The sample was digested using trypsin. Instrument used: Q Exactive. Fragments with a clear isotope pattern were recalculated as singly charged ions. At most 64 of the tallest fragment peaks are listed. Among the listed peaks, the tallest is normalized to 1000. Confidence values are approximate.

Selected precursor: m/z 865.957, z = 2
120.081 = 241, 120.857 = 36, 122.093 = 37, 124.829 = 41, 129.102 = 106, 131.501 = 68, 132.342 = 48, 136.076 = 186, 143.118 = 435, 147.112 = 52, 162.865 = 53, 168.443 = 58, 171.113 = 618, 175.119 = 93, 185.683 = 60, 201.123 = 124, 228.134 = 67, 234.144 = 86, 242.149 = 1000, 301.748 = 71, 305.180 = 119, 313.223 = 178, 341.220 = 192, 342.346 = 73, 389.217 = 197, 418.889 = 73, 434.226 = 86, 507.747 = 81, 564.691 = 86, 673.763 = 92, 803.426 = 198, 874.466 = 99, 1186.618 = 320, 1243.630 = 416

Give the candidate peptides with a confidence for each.
1. GIAVFGPSQAGAQIEASK (99%)

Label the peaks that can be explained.
y1: 147.112
y2: 234.144
y3: 305.180
y4: 434.226
y8: 803.426
y9: 874.466
y12: 1186.618
y13: 1243.630
b2: 171.113
b3: 242.149
b4: 341.220
y1-H2O: 129.102
a2: 143.118
a4: 313.223
imm(F): 120.081

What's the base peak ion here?
The signal at m/z 242.149 is annotated b3: the first 3 residues (GIA), charge 1+.

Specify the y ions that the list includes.
y1, y2, y3, y4, y8, y9, y12 and y13.

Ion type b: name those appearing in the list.
b2, b3 and b4.

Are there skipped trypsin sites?
No site was missed.